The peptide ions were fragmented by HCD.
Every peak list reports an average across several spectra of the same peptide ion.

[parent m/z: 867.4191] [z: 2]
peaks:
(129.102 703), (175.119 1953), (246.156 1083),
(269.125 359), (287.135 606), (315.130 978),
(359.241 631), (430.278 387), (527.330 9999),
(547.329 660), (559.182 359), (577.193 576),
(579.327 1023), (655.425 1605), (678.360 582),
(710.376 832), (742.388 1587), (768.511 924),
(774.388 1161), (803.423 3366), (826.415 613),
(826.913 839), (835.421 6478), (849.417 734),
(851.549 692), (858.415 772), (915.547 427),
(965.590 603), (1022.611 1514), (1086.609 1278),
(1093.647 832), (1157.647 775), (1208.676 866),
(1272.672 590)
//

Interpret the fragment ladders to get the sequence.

The precursor is at m/z 867.4191, its charge is 2+, and its neutral mass is 1732.824 Da.

The y series is read from the C-terminus and starts from water plus a proton (19.018):
y1 175.119: +156.101 = R
y2 246.156: +71.037 = A
y3 359.241: +113.085 = L/I
y4 430.278: +71.037 = A
y5 527.330: +97.052 = P
y6 655.425: +128.095 = K
y7 768.511: +113.086 = L/I
y8 915.547: +147.036 = M(+15.99)
y10 1086.609: +171.062 = perhaps G + N (order unknown)
y11 1157.647: +71.038 = A
y12 1272.672: +115.025 = D
From the last y ion up to MH+: 461.16 = residues left unassigned

From the N-terminus, the b series, with one proton (1.007) as its origin:
b 315.130: +314.123 = perhaps Q + W (order unknown)
b 577.193: +262.063 = perhaps D + M(+15.99), or M + M (order unknown)

Between the cleavages of b 315.130 and y 1272.672, by the precursor mass: 147.04 = M(+15.99)

Combined: [gap 314.123]M[Oxidation]DA[gap 171.062]M[Oxidation]LKPALAR. These steps give only the mass of each gap. Leu and Ile weigh the same, so both are written L.

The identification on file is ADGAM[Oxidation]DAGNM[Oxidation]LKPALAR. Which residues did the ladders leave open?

314.123 Da is ADGA, whose residues add up to 314.123.
171.062 Da is GN, whose residues add up to 171.064.
Its calculated mass is 1732.824 Da, and the precursor gives 1732.824.

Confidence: 0.99
Fragment assignments:
y1 +R	175.119
y2 +A	246.156
y3 +L	359.241
y4 +A	430.278
y5 +P	527.330
y6 +K	655.425
y7 +L	768.511
y8 +M[Oxidation]	915.547
y10 +GN	1086.609
y11 +A	1157.647
y11^2+	579.327
y12 +D	1272.672
y15^2+ +GAM[Oxidation]	774.388
b4	315.130
b6 +M[Oxidation]D	577.193
y8-CH4SO	851.549
y9-CH4SO	965.590
y10-CH4SO	1022.611
y11-CH4SO	1093.647
y11-CH4SO^2+	547.329
y12-CH4SO	1208.676
y15-CH4SO^2+	742.388
b6-H2O	559.182
a4	287.135
precursor-CH4SO^2+	835.421
precursor-H2O^2+	858.415